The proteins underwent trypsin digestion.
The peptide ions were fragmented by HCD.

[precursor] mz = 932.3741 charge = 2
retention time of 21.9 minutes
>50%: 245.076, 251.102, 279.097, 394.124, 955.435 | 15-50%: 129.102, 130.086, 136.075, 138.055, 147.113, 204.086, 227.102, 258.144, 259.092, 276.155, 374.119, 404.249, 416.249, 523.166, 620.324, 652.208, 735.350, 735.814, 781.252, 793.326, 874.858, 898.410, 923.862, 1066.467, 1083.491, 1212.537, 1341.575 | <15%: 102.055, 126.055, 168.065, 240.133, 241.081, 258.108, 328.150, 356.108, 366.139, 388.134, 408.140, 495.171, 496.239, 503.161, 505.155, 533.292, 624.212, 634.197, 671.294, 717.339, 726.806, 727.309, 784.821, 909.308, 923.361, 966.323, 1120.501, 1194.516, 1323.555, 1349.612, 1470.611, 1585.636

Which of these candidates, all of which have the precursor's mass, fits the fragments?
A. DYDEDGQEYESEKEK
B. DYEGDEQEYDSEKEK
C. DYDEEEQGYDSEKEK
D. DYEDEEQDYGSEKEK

Answer: C (DYDEEEQGYDSEKEK).

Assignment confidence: firm
Annotation: 147.113 = y(1)+, 276.155 = y(2)+, 404.249 = y(3)+, 533.292 = y(4)+, 620.324 = y(5)+, 735.350 = y(6)+, 898.410 = y(7)+, 955.435 = y(8)+, 1083.491 = y(9)+, 1212.537 = y(10)+, 1341.575 = y(11)+, 671.294 = y(11)++, 1470.611 = y(12)+, 735.814 = y(12)++, 1585.636 = y(13)+, 793.326 = y(13)++, 874.858 = y(14)++, 279.097 = b(2)+, 394.124 = b(3)+, 523.166 = b(4)+, 652.208 = b(5)+, 781.252 = b(6)+, 909.308 = b(7)+, 966.323 = b(8)+, 129.102 = y(1)-H2O+, 130.086 = y(1)-NH3+, 258.144 = y(2)-H2O+, 717.339 = y(6)-H2O+, 1066.467 = y(9)-NH3+, 1194.516 = y(10)-H2O+, 1323.555 = y(11)-H2O+, 726.806 = y(12)-H2O++, 784.821 = y(13)-NH3++, 505.155 = b(4)-H2O+, 634.197 = b(5)-H2O+, 251.102 = a(2)+, 495.171 = a(4)+, 624.212 = a(5)+, 923.361 = parent-H2O++, 923.862 = parent-NH3++, 241.081 = internal-EE-H2O, 245.076 = internal-DE, 258.108 = internal-EQ, 259.092 = internal-EE, 356.108 = internal-DEE-H2O, 374.119 = internal-DEE, 388.134 = internal-EEE, 408.140 = internal-YDE, 503.161 = internal-DEEE, 102.055 = Imm-E, 136.075 = Imm-Y, 727.309 = y(12)-H2O++ 13C